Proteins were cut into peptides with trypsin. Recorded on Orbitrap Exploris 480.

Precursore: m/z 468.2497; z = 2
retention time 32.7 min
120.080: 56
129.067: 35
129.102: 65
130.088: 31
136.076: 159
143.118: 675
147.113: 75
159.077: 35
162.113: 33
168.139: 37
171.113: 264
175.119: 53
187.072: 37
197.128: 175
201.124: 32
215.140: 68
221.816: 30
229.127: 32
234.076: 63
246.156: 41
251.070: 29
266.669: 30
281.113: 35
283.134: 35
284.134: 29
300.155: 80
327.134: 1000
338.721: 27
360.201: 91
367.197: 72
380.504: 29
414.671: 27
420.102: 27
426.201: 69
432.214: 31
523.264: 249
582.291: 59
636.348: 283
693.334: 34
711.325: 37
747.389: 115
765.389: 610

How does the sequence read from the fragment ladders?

Precursor neutral mass is 934.485 Da (m/z 468.2497, charge state 2+).

Start at 19.018 (water plus a proton) and follow the y series from the C-terminus:
y1 175.119: +156.101 = R
y2 246.156: +71.037 = A
y3 360.201: +114.045 = N
y4 523.264: +163.063 = Y
y5 636.348: +113.084 = L/I
y6 765.389: +129.041 = E
The last y ion falls 170.10 short of MH+, which corresponds to tentatively A + V, or G + L/I, order unknown

Take a proton (1.007) as the start and read the b series from the N-terminus:
b2 171.113: +170.106 = tentatively A + V, or G + L/I, order unknown
b3 300.155: +129.042 = E

Combined: [170.106 Da]ELYNAR. These steps give only the mass of each gap. L stands for leucine or isoleucine, which have the same mass.

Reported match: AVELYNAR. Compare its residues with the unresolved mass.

The gap of 170.106 is AV, calculated 170.106.
The peptide's calculated mass is 934.487 Da.

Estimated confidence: 0.99
Fragment annotation: [(136.076, "immonium Y"), (143.118, "a2+"), (171.113, "b2+"), (175.119, "y1+"), (229.127, "y2-NH3+"), (246.156, "y2+"), (300.155, "b3+"), (360.201, "y3+"), (523.264, "y4+"), (636.348, "y5+"), (765.389, "y6+")]